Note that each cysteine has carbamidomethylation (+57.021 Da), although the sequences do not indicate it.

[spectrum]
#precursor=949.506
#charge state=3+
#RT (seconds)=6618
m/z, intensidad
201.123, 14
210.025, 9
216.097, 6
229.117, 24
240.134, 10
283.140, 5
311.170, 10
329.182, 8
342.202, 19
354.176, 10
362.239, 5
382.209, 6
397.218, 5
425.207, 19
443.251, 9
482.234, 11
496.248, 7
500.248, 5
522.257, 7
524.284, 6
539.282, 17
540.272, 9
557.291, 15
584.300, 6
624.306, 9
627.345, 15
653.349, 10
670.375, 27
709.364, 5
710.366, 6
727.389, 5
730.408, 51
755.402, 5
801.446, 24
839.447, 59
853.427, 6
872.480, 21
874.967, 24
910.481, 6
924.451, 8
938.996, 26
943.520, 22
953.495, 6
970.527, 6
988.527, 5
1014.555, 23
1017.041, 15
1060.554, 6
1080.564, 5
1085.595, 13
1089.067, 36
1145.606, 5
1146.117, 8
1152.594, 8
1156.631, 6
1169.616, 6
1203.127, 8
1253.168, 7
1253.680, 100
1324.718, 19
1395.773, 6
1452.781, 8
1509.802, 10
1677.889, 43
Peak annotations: 201.123 is a2, 216.097 is int TN, 229.117 is b2, 240.134 is int AAP, 283.140 is int PAGG, 311.170 is int AAPA, 329.182 is int ITN, 342.202 is b3, 354.176 is int PAGGA, 362.239 is y3, 382.209 is int PAAAA, 443.251 is b4, 539.282 is b5-18, 540.272 is b5-17, 557.291 is b5, 584.300 is int PAAESK, 627.345 is y14(2+), 653.349 is b6-17, 670.375 is b6, 710.366 is b7-17, 727.389 is b7, 730.408 is y7, 755.402 is y18(2+), 801.446 is y8, 839.447 is y20(2+), 872.480 is y9, 874.967 is y21(2+), 910.481 is y22(2+), 938.996 is y23(2+), 943.520 is y10, 953.495 is b10-17, 970.527 is b10, 988.527 is y24(2+), 1014.555 is y11, 1017.041 is y25(2+), 1060.554 is y26(2+), 1080.564 is b12-18, 1085.595 is y12, 1089.067 is y27(2+), 1145.606 is y28(2+), 1146.117 is y28(2+)+i, 1152.594 is b13-17, 1156.631 is y13, 1169.616 is b13, 1253.680 is y14, 1324.718 is y15, 1452.781 is y17, 1509.802 is y18, 1677.889 is y20
Possible peptides: {"DLITNIGSGVGAAPAGGAAPAAAAAAPAAESKK": "99%"}
Modifications: none; Monoisotopic mass: 2845.4934 Da; Backbone bonds with an ion: 24 of 32; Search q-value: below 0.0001; Protein: Large ribosomal subunit protein P1 (RpLP1, P08570); Protein positions: 58-90; Taxon: Drosophila melanogaster; Neutral mass: 2845.496 Da; Stretches of unproven order: D1-L2, P14-A15, G17-A18, P27-E30, S31-K33

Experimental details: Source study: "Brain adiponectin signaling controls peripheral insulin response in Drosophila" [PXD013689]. The sample under study is from Drosophila melanogaster. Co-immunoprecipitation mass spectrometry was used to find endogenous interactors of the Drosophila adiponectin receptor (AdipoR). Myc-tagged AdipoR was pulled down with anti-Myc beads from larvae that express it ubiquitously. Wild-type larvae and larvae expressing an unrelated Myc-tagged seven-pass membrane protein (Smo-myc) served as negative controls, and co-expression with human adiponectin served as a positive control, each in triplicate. Conditions of this sample: material: whole larvae lysate; extract: anti-Myc immunoprecipitation. Peptides were produced with trypsin as the protease. Measurements were performed with Q Exactive as the instrument.